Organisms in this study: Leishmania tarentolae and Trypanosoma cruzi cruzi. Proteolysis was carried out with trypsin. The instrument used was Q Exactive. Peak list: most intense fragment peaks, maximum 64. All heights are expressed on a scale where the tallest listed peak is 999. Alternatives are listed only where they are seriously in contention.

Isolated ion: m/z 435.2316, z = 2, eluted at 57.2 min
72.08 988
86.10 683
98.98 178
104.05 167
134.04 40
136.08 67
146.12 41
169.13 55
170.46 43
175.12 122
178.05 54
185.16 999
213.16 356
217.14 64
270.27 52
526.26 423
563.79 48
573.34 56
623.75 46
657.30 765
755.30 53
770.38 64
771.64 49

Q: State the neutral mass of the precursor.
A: Mass (neutral) 868.449 Da, computed as (m/z − 1.00728) × 2.

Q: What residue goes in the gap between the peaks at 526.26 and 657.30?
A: The two peaks differ by 131.04; this matches methionine (M), residue mass 131.04.

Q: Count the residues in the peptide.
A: Its length is 7 residues.

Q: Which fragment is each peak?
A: 175.12 -> y1+, 526.26 -> y4+, 657.30 -> y5+, 770.38 -> y6+, 213.16 -> b2+, 185.16 -> a2+, 72.08 -> immonium V, 86.10 -> immonium L/I, 104.05 -> immonium M, 136.08 -> immonium Y

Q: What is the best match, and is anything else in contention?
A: VLMSTYR
P(correct): 0.95
Other contenders: none

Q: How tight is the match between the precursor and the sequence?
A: The m/z calculates to 435.2311, so the error is +1.1 ppm.